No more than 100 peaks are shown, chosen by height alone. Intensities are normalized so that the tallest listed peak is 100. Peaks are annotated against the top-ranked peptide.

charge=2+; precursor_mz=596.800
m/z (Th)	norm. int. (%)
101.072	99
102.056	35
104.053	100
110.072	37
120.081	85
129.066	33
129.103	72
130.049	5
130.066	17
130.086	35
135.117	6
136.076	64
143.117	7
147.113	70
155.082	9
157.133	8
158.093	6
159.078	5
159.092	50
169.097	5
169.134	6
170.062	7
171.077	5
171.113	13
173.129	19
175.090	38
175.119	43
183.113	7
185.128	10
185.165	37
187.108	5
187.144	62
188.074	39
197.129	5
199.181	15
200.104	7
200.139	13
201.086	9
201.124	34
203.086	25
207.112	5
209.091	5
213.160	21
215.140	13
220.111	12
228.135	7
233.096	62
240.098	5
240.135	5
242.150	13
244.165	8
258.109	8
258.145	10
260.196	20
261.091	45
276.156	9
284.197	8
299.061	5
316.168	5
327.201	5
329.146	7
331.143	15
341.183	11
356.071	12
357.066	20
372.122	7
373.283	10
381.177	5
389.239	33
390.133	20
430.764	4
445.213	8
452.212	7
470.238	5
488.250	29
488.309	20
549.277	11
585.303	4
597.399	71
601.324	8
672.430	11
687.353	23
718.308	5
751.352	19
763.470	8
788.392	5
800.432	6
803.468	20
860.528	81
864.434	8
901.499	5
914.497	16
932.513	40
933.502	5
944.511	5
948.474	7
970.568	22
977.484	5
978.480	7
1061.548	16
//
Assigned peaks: 147.113 is y1 +K, 276.156 is y2 +E, 389.239 is y3 +L, 488.309 is y4 +V, 672.430 is y6 +AI, 803.468 is y7 +M, 932.513 is y8 +E, 1061.548 is y9 +E, 261.091 is b2 +ME, 390.133 is b3 +E, 129.103 is y1-H2O, 130.086 is y1-NH3, 258.145 is y2-H2O, 914.497 is y8-H2O, 372.122 is b3-H2O, 233.096 is a2, 284.197 is internal AIV, 316.168 is internal MAI, 445.213 is internal EMAI, 102.056 is E immonium, 104.053 is M immonium
Suggested sequence: MEEMAIVLEK
Probability correct: 0.99
Elemental formula: C51H89N11O17S2
Calculated mass: 1191.5879 Da
Intensity explained: 32%
Bonds covered: 8 of 9
Species: Trypanosoma brucei
Precursor neutral mass: 1191.585 Da
Residues the ladder does not order: A5-I6

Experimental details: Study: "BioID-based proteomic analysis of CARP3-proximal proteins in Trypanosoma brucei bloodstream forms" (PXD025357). The sample originates from Trypanosoma brucei. Experimental condition: material: cells; time: bloodstream form. Digestion protease: trypsin. Data were collected on Q Exactive. The software merged each recognised isotope cluster into one peak at charge 1.